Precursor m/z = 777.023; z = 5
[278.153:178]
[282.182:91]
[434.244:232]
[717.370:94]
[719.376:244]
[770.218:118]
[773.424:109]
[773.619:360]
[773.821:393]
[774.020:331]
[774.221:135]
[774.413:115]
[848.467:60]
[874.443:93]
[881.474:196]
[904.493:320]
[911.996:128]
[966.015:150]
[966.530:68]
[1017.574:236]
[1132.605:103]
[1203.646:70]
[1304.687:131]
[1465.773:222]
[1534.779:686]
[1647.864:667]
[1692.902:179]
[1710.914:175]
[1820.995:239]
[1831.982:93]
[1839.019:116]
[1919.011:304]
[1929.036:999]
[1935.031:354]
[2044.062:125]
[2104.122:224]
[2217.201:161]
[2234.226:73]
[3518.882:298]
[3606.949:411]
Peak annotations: y2+ +MK (278.153), y4+ +GV (434.244), y7+ +AVD (719.376), y9+ +GK (904.493), y10+ +L (1017.574), y11+ +D (1132.605), y12+ +A (1203.646), y13+ +T (1304.687), y14++ +E (717.370), y15+ +T (1534.779), y16+ +I (1647.864), y18+ +AI (1831.982), y19+ +P (1929.036), b16+ (1710.914), b17+ +K (1839.019), b21+ (2234.226), b13-H2O+ (1465.773), b16-H2O+ (1692.902), b17-H2O+ (1820.995), b18-H2O+ (1935.031), b20-NH3+ (2104.122), b21-NH3+ (2217.201), p-H2O^5 (773.424), p-NH3^5 (773.619), internal PAI (282.182), p-NH3^5 M+1 (773.821), p-NH3^5 M+2 (774.020), p-NH3^5 M+3 (774.221)
Shortlist: {"QFSSEKPRPLIAELGGKNPAIITETADLGKAVDGVMK": "90%"}
PTMs: none
Monoisotopic mass: 3880.0768 Da
Taxon: Nitrososphaera viennensis
Residues the ladder does not order: Q1-G16, A20-I21, G29-K30, A31-D33, G34-V35, M36-K37

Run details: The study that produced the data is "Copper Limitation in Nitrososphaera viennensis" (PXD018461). Species: Nitrososphaera viennensis EN76. Conditions of this sample: strain: EN76; material: cells; treatment: copper limitation (TETA chelator); time: 13 days; extract: TRIzol protein extract. enzyme=trypsin. The mass spectrometer was Q Exactive Plus. Fragment m/z values are singly charged equivalents where a charge could be assigned, and as recorded otherwise.